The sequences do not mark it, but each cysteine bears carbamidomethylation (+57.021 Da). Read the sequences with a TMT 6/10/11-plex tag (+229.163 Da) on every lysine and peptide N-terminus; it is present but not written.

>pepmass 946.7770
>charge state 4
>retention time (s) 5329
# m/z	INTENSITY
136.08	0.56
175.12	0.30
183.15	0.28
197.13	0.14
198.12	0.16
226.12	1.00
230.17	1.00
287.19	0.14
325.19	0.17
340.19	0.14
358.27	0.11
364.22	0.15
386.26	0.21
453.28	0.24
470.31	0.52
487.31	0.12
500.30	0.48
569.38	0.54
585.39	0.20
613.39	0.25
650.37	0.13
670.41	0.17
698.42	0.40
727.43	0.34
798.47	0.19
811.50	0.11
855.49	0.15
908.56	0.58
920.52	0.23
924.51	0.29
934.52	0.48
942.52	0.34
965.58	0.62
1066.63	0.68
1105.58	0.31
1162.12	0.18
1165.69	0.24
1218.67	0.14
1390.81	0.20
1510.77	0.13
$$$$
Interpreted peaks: {"136.08": "imm Y", "175.12": "y1", "197.13": "int. VP", "198.12": "int. PQ-CO", "226.12": "int. PQ", "230.17": "intact tag", "287.19": "b1", "325.19": "int. PQV", "340.19": "int. PIE", "358.27": "a2", "386.26": "b2", "453.28": "y4-NH3", "470.31": "y4", "487.31": "int. EK", "500.30": "b3", "569.38": "y5", "585.39": "a4", "613.39": "b4", "650.37": "int. YEK", "670.41": "b5", "698.42": "y6", "727.43": "b6", "798.47": "b7", "811.50": "y7", "855.49": "b8", "908.56": "y8", "924.51": "b9-H2O", "934.52": "b14^2+", "942.52": "b9", "965.58": "y9", "1066.63": "y10", "1105.58": "b10", "1162.12": "b18^2+", "1165.69": "y11", "1218.67": "b11", "1390.81": "y13", "1510.77": "b13"}
Sequences that fit: {"GVNIGGAGSYIYEKPQTEAPQVTGPIEVPVVR": 0.99}
Chemical formula: C165[13C]8H277N41[15N]2O51
Calculated monoisotopic mass: 3783.0613 Da
Share of listed intensity explained: 95%
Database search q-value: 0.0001
Protein match: Cysteine-rich protein 2 (Crip2, Q9DCT8)
Protein positions: 66-97
Protein's organism: Mus musculus
Neutral mass: 3783.079 Da

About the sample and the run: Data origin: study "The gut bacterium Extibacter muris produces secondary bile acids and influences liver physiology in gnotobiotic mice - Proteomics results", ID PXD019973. The sample originates from Mus musculus. Sample conditions: material: liver. The proteins were cleaved with trypsin. MS/MS acquired on Q Exactive HF.